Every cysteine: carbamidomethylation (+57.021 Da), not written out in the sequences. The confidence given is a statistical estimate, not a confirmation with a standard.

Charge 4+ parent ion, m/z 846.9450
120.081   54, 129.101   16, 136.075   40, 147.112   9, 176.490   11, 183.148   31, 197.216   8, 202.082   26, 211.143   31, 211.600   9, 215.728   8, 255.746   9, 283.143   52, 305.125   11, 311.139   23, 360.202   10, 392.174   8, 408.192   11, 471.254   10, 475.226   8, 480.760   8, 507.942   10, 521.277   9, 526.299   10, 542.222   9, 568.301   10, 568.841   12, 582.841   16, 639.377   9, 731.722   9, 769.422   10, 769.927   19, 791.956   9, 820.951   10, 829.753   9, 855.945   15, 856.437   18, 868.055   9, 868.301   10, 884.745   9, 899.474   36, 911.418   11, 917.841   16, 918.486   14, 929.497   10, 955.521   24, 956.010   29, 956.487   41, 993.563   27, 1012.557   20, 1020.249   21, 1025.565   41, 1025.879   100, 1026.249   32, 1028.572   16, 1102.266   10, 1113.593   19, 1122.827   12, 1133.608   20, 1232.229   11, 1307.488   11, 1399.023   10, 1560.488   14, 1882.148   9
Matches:
1. YFPIIDELKNQIISATTSNAHVVLQNDNAR (0.60)
2. other (0.40)
Annotated peaks:
- imm F, 120.081
- imm Y, 136.075
- a2, 283.143
- b2, 311.139
- y3, 360.202
- b3, 408.192
- y4, 475.226
- b4, 521.277
- int PIIDE, 568.301
- y16^2+, 855.945
- y8, 929.497
- y26^3+, 955.521
- y18^2+, 956.010
- y28^3+, 1025.565
- y9, 1028.572
- y21^2+, 1133.608

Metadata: Material from Homo sapiens was analysed. Digest: trypsin. Fragmented by HCD.